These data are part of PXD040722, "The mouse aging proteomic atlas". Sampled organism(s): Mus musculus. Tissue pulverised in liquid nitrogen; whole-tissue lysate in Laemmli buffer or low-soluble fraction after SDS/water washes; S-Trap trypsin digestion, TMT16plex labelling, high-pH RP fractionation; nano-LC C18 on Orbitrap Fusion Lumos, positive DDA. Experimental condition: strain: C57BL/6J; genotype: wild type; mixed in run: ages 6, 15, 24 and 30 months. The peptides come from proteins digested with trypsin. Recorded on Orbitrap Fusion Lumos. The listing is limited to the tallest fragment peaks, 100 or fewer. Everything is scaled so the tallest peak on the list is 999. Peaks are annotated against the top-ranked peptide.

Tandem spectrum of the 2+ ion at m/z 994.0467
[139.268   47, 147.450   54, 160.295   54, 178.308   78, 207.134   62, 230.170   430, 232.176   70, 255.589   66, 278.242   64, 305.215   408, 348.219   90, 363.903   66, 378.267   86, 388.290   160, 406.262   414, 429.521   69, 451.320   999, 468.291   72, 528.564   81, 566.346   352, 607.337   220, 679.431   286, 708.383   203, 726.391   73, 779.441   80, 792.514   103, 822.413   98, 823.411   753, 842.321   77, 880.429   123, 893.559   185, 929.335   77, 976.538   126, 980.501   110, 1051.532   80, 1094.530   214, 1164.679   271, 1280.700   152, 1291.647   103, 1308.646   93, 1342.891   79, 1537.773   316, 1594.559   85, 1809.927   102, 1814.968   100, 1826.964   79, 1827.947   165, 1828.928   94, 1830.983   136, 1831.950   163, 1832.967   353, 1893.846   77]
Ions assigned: 451.320 = y1, 566.346 = y2, 679.431 = y3, 792.514 = y4, 893.559 = y5, 1164.679 = y8, 406.262 = b1, 607.337 = b3, 708.383 = b4, 823.411 = b5, 880.429 = b6, 1094.530 = b8, 378.267 = a1, 305.215 = cleaved tag
Plausible peptides: {"[TMTpro]-TSNTN[Deamidated]GVDTILDK[TMTpro]": "near certain"}
Modified residues: a TMTpro tag on the N-terminus, deamidation on N5 and a TMTpro tag on K13 | Molecular formula: C72[13C]14H145N17[15N]4O31 | Precursor mass error: +1.1 ppm | Cleavages seen: 10 of 12 | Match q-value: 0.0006 | Protein match: Long-chain fatty acid transport protein 2 (Slc27a2, O35488) | Protein positions: 185-197 | Species: Mus musculus | Observed mass: 1986.079 Da | Stretches of unproven order: S2-N3, V7-D8